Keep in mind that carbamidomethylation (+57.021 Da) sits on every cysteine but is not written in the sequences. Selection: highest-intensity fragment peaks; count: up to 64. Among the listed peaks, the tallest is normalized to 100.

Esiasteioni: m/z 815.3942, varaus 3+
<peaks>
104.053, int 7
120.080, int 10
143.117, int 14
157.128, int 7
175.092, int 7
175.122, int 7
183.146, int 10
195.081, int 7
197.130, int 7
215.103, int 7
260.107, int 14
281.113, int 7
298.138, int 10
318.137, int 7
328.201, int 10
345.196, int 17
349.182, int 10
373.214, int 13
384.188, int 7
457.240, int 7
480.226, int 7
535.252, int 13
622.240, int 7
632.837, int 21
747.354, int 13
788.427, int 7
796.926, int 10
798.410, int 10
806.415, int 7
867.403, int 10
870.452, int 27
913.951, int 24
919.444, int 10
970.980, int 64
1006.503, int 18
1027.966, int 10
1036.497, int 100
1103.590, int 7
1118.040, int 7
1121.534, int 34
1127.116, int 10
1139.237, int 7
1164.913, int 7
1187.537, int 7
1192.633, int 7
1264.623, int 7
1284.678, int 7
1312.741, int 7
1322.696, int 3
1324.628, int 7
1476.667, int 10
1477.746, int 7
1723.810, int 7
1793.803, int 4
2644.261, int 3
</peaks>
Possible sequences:
  AMGIMNSFVNDIFERIAGESSR, fairly high
Modified residues: none | Precursor error: -0.7 ppm | Share of listed intensity explained: 51% | Bond coverage: 10 of 21 | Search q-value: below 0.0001 | Neutral mass: 2443.161 Da | Order not shown by the fragments: A1-M2, F8-D11, I12-A17, G18-E19
Annotation: 175.122 y1+; 349.182 y3+; 175.092 y3++; 535.252 y5+; 632.837 y11++; 870.452 y15++; 913.951 y16++; 970.980 y17++; 1036.497 y18++; 1121.534 y20++; 260.107 b3+; 1027.966 y18-NH3++; 104.053 imm(M); 120.080 imm(F)

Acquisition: Material from Cyprinus carpio was analysed. The sample: material: skin mucus; treatment: Ichthyophthirius multifiliis exposure by cohabitation; time: 9 days post-exposure; group: exposed 9 days. The proteins underwent trypsin digestion. Measurements were performed with TripleTOF 5600 as the instrument.